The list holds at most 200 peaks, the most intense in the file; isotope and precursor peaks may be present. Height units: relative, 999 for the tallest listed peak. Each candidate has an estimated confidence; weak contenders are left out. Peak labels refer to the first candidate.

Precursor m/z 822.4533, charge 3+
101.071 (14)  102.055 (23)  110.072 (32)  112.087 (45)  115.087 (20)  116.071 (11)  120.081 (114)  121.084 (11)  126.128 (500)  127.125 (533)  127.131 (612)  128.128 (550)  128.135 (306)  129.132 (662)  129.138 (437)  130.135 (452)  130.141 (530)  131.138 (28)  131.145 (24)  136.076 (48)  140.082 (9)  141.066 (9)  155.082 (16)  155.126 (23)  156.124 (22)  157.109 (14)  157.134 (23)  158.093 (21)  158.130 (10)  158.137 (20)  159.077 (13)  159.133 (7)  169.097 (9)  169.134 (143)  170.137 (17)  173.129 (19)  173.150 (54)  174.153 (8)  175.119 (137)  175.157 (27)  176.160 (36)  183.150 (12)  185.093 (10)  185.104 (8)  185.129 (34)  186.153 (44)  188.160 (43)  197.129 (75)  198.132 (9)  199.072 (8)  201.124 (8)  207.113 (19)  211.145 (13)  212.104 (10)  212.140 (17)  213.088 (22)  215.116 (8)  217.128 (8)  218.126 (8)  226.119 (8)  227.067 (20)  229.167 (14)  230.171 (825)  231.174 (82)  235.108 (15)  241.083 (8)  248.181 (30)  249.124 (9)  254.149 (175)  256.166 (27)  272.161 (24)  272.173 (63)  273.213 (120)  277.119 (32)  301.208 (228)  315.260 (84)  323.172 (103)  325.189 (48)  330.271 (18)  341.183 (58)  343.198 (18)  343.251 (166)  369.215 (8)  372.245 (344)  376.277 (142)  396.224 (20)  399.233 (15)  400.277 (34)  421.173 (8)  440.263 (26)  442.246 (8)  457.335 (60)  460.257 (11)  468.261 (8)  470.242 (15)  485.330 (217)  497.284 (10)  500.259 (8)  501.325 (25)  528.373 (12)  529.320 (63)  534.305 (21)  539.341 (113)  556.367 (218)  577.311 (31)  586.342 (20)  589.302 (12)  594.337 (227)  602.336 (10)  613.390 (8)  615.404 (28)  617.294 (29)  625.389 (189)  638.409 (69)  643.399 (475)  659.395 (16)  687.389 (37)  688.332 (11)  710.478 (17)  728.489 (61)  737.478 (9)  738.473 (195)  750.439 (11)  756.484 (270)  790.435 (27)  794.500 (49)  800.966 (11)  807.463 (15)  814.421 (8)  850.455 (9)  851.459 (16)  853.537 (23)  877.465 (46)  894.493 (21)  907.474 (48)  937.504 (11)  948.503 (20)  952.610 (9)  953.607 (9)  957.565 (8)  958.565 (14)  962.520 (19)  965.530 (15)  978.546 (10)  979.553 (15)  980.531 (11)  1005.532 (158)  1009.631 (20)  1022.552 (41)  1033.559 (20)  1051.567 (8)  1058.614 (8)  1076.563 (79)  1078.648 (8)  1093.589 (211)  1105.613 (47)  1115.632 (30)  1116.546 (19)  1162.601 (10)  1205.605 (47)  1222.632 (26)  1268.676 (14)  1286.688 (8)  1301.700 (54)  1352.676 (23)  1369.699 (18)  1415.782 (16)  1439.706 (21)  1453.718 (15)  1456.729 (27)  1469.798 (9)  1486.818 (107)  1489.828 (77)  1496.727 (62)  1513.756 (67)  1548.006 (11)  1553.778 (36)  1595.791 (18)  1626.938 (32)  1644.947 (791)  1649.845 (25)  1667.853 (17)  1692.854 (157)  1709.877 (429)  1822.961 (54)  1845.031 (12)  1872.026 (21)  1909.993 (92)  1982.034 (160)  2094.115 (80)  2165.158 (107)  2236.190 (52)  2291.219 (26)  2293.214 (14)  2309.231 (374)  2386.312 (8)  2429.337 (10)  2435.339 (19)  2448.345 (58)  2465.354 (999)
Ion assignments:
y1	175.119
y2	272.173
y4	440.263
y5	497.284
y6	594.337
y7	750.439
y8	807.463
y9	894.493
y10	965.530
y11	1022.552
y12	1093.589
y13	1222.632
y14	1369.699
y15	1456.729
y16	1513.756
y18	1709.877
y19	1822.961
y20	1909.993
y22	2094.115
y23	2165.158
b1	301.208
b2	372.245
b3	485.330
b4	556.367
b5	643.399
b6	756.484
b7	853.537
b8	952.610
b9	1009.631
b18	1872.026
y1-H2O	157.109
y1-NH3	158.093
y6-NH3	577.311
y8-NH3	790.435
y9-NH3	877.465
y10-NH3	948.503
y11-NH3	1005.532
y12-NH3	1076.563
y13-NH3	1205.605
y14-NH3	1352.676
y15-NH3	1439.706
y16-NH3	1496.727
y17-NH3	1595.791
y18-NH3	1692.854
b5-H2O	625.389
b6-H2O	738.473
b10-H2O	1078.648
a1	273.213
a3	457.335
a4	528.373
a5	615.404
a6	728.489
parent	2465.354
int AS-H2O	141.066
int PG	155.082
int AI-CO	157.134
int AS	159.077
int PA	169.097
int PV-CO	169.134
int SI-CO	173.129
int IP-CO	183.150
int AI	185.129
int PV	197.129
int SI	201.124
int SF-CO	207.113
int IP	211.145
int GPA	226.119
int SF	235.108
int FE-CO	249.124
int PVG	254.149
int AIA	256.166
int IAS	272.161
int FE	277.119
int PGPA	323.172
int PVGS	341.183
int AIAS	343.198
int ASIP	369.215
int GSFE	421.173
int PVGSFE	617.294
imm. E	102.055
imm. R-NH3	112.087
imm. F	120.081
cleaved tag	230.171
reporter ion	126.128
reporter ion	127.125
reporter ion	127.131
reporter ion	128.128
reporter ion	128.135
reporter ion	129.132
reporter ion	129.138
reporter ion	130.135
reporter ion	130.141
reporter ion	131.138
reporter ion	131.145
imm. F isotope	121.084
int PV-CO isotope	170.137
int PV isotope	198.132
cleaved tag isotope	231.174
b8 isotope	953.607
Peptide matches:
  [+229.1629]-AAIASIPVGSFEAGASGRPGPAPR [very high]
Molecular formula: C106[13C]4H178N31[15N]O32
Cleavages seen: 22 of 23
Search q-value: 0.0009
Taxon: Homo sapiens

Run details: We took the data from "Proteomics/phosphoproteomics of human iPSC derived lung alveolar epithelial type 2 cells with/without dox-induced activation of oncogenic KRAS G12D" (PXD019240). The sample was prepared from Homo sapiens. Experimental condition: strain: iPSC line with NKX2-1 GFP and SFTPC tdTomato reporters; material: iPSC-derived alveolar epithelial type 2 cells; genotype: doxycycline-inducible KRAS G12D in AAVS1; extract: whole proteome; tmt mix: doxycycline vs vehicle. Protease: trypsin. The peptides were measured on Q Exactive HF-X. Charge deconvolution was applied to those fragments whose charge was readable.